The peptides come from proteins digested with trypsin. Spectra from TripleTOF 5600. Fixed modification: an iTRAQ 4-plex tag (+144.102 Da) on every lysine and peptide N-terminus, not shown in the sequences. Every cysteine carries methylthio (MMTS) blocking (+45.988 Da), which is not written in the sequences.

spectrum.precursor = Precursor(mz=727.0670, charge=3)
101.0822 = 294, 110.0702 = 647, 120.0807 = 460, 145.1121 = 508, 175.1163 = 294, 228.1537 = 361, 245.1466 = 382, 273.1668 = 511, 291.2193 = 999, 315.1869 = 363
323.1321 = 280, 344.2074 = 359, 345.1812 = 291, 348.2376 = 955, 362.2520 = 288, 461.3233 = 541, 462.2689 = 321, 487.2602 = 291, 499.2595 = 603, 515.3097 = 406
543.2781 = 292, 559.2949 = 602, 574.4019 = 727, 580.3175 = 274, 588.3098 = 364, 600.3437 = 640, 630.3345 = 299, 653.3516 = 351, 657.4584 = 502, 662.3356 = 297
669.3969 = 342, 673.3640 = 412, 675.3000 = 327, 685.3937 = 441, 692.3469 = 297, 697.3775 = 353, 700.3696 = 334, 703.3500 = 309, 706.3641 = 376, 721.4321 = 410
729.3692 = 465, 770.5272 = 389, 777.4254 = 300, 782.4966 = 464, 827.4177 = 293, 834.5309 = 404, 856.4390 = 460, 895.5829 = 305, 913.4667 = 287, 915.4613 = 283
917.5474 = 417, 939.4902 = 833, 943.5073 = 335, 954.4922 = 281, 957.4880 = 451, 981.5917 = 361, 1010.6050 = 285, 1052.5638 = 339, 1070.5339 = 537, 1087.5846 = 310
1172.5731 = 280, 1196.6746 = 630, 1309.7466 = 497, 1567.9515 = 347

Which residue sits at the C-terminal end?
Lysine (K)

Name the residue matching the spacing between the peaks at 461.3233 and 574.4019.
The residue mass of leucine or isoleucine (L/I) is 113.0841, which matches the gap of 113.0786.

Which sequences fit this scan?
QPETQQTIQFLM[+15.9949]LLGK
Probability: 0.99

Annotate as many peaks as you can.
291.2193 [y1 +K] | 348.2376 [y2 +G] | 461.3233 [y3 +L] | 574.4019 [y4 +L] | 721.4321 [y5 +M[+15.9949]] | 834.5309 [y6 +L] | 981.5917 [y7 +F] | 273.1668 [b1 +Q] | 499.2595 [b3 +PE] | 856.4390 [b6 +TQQ] | 957.4880 [b7 +T] | 770.5272 [y6-CH4SO] | 1052.5638 [b8-H2O] | 120.0807 [immonium F]

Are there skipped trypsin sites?
Count: 0.

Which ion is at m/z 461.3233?
m/z 461.3233 = y3; the last 3 residues (LGK), charge 1+.

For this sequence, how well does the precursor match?
We calculate m/z 727.0727, so the error is -7.8 ppm.

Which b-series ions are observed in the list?
b1, b3, b6 and b7.